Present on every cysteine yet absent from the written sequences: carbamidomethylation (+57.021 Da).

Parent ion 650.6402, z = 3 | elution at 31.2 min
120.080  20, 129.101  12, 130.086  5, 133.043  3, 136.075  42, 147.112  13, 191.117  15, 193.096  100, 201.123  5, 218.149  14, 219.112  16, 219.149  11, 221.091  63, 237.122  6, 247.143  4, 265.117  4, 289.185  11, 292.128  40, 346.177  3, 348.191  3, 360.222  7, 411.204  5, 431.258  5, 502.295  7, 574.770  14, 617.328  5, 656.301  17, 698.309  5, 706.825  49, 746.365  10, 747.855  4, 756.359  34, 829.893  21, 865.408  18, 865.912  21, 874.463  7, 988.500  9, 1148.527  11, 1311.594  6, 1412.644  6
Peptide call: GYAFVTYCNKEDAAAAAK (confident, 99%)
Mass error: -0.1 ppm
Explained intensity: 98%
Protein match: RRM domain-containing protein (hrpr-1, Q9NLD1)
Protein positions: 242-259
Marked peaks:
m/z 120.080: immonium F
m/z 129.101: y1-H2O
m/z 130.086: y1-NH3
m/z 133.043: immonium C(cam)
m/z 136.075: immonium Y
m/z 147.112: y1
m/z 191.117: internal AF-CO
m/z 193.096: a2
m/z 201.123: y2-NH3
m/z 218.149: y2
m/z 219.112: internal AF
m/z 219.149: internal FV-CO
m/z 221.091: b2
m/z 237.122: internal TY-CO
m/z 247.143: internal FV
m/z 265.117: internal TY
m/z 289.185: y3
m/z 292.128: b3
m/z 348.191: internal FVT
m/z 360.222: y4
m/z 431.258: y5
m/z 502.295: y6
m/z 574.770: y11++
m/z 617.328: y7
m/z 656.301: y12++
m/z 698.309: y13-NH3++
m/z 706.825: y13++
m/z 746.365: y8
m/z 756.359: y14++
m/z 829.893: y15++
m/z 865.408: y16++
m/z 865.912: y16++ M+1
m/z 874.463: y9
m/z 988.500: y10
m/z 1148.527: y11
m/z 1311.594: y12
m/z 1412.644: y13

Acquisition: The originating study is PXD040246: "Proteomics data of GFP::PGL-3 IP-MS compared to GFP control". The sample was obtained from Caenorhabditis elegans. Sample conditions: material: embryos; treatment: heat stress (26 °C); extract: GFP-Trap immunoprecipitation. Protease used: trypsin. The instrument in this experiment was Orbitrap Exploris 480; ions were fragmented by HCD.